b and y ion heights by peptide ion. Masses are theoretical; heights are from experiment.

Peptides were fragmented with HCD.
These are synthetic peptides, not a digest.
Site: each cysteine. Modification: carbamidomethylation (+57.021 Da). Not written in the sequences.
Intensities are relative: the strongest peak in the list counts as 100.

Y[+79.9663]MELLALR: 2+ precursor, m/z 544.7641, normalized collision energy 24
175.119	19 = y1;
288.203	31 = y2;
359.240	100 = y3;
375.077	76 = b2;
423.249	5 = y7++;
472.324	82 = y4;
504.120	36 = b3;
585.408	72 = y5;
617.204	33 = b4;
714.451	95 = y6;
730.288	17 = b5;
801.325	6 = b6;
845.491	19 = y7

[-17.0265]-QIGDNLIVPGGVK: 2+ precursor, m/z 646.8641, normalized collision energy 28
147.113	3 = y1;
225.123	4 = b2;
282.145	1 = b3;
303.203	1 = y3;
360.224	3 = y4;
397.172	9 = b4;
457.277	100 = y5;
511.215	31 = b5;
556.345	65 = y6;
624.299	75 = b6;
669.429	51 = y7;
737.383	9 = b7;
782.513	13 = y8;
896.556	5 = y9

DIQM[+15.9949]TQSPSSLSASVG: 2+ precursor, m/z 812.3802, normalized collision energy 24
175.108	35 = y2;
229.118	14 = b2;
262.140	25 = y3;
357.177	49 = b3;
420.209	20 = y5;
504.212	56 = b4;
605.260	49 = b5;
733.319	53 = b6;
804.410	82 = y9;
820.351	100 = b7;
891.442	43 = y10;
1091.467	15 = b10

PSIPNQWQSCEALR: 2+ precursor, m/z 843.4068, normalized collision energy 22
175.119	3 = y1;
185.092	9 = b2;
288.203	1 = y2;
298.176	14 = b3;
359.240	2 = y3;
509.272	1 = b5;
637.330	3 = b6;
648.313	2 = y5;
694.822	100 = y11++;
735.345	6 = y6;
751.364	21 = y12++;
794.880	1 = y13++;
823.410	2 = b7;
863.404	8 = y7;
951.468	2 = b8;
1049.483	9 = y8;
1177.542	3 = y9;
1291.585	3 = y10;
1388.638	44 = y11;
1511.695	1 = b13

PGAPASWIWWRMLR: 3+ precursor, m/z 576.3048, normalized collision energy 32
155.081	33 = b2;
175.119	8 = y1;
226.119	24 = b3;
530.797	2 = y7++;
623.837	4 = y8++;
667.353	14 = y9++;
702.872	18 = y10++;
751.398	100 = y11++;
786.916	21 = y12++;
815.427	73 = y13++

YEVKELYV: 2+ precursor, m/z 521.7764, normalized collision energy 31
118.086	85 = y1;
281.150	59 = y2;
293.113	100 = b2;
649.319	29 = b5;
651.371	36 = y5;
750.440	60 = y6;
762.403	96 = b6;
879.482	30 = y7;
925.467	41 = b7

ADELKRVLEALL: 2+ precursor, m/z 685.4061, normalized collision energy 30
132.102	9 = y1;
187.071	18 = b2;
245.186	29 = y2;
316.114	30 = b3;
316.223	6 = y3;
429.198	12 = b4;
463.277	11 = b8++;
527.798	24 = b9++;
563.317	88 = b10++;
592.374	20 = y10++;
619.859	100 = b11++;
713.394	9 = b6;
812.462	9 = b7;
813.519	14 = y7;
925.547	17 = b8;
941.614	11 = y8;
1054.589	16 = b9;
1125.626	34 = b10;
1238.710	12 = b11